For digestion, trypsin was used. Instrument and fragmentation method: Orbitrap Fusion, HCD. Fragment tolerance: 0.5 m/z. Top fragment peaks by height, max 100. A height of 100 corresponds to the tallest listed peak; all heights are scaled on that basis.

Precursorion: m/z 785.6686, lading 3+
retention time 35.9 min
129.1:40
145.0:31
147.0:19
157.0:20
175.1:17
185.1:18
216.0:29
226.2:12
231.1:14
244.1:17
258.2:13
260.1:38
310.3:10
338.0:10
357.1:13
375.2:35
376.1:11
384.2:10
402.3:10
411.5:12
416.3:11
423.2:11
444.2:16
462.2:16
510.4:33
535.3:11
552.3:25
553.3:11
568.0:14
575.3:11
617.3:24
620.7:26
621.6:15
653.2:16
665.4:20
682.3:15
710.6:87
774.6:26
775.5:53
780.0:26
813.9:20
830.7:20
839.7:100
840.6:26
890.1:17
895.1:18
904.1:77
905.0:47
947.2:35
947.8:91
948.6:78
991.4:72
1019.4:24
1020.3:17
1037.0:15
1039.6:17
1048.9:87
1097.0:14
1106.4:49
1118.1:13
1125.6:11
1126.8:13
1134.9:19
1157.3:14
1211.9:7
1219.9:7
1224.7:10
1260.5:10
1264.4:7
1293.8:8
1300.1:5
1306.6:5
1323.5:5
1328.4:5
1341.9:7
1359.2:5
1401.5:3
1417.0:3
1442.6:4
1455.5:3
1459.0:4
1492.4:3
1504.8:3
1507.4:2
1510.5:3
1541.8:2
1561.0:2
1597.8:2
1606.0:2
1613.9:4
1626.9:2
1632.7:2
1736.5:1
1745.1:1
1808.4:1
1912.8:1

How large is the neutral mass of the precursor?
First m/z − 1.00728, then × 3: 2353.984 Da.

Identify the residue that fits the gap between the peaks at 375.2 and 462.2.
The gap equals 87.0 and corresponds to serine (S), which has a residue mass of 87.0.

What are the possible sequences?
{"SGDDSSEEEGEVDSEVEFPRR": "near certain, 99%"}

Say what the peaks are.
145.0: b2, 175.1: y1, 260.1: b3, 357.1: b4-18, 375.2: b4, 376.1: b4 iso1, 402.3: y6(2+), 444.2: b5-18, 462.2: b5, 510.4: y8(2+), 568.0: y9(2+), 575.3: y4, 617.3: y10(2+), 682.3: y11(2+), 710.6: y12(2+), 780.0: precursor-18(3+), 839.7: y14(2+), 895.1: y15-18(2+), 904.1: y15(2+), 947.8: y16(2+), 991.4: y17(2+), 1019.4: y8, 1020.3: y8 iso1, 1039.6: y18-18(2+), 1048.9: y18(2+), 1097.0: y19-18(2+), 1106.4: y19(2+), 1125.6: y20-18(2+), 1401.5: y12-18

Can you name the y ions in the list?
y1, y4, y6, y8, y9, y10, y11, y12, y14, y15, y16, y17, y18 and y19.